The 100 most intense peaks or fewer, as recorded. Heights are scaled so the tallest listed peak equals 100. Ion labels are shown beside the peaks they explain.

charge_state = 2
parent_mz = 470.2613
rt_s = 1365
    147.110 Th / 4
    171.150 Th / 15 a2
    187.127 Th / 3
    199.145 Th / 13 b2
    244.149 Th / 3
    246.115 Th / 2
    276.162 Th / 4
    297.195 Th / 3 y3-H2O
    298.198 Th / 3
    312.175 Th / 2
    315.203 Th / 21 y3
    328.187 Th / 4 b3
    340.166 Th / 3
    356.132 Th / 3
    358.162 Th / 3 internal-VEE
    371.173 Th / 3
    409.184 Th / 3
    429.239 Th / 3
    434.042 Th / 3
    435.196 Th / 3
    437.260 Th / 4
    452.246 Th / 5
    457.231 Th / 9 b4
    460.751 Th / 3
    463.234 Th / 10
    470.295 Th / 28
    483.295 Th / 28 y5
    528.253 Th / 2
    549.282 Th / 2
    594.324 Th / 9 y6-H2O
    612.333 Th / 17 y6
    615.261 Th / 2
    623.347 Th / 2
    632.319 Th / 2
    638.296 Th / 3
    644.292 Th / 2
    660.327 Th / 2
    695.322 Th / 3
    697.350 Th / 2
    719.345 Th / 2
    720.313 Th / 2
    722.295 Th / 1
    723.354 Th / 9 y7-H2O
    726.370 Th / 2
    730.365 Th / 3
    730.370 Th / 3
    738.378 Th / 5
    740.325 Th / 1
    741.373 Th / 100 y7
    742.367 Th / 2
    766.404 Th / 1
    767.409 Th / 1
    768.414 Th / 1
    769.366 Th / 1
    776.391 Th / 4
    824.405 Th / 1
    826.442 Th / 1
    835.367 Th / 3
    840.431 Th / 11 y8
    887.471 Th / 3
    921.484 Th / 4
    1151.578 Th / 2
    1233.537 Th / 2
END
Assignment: VVEEPAPAK
Certainty: confident
Other candidates: none close
PTMs: none
Theoretical neutral mass: 938.5073 Da
Precursor mass error: +0.8 ppm
Explained intensity: 60%
Cleavages seen: 5 of 8
Precursor neutral mass: 938.508 Da

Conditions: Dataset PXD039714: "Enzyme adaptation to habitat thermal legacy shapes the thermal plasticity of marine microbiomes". The sample: organism: marine sediment microbial community; material: marine sediment proteome. Proteolysis: trypsin. Acquisition instrument: TripleTOF 5600.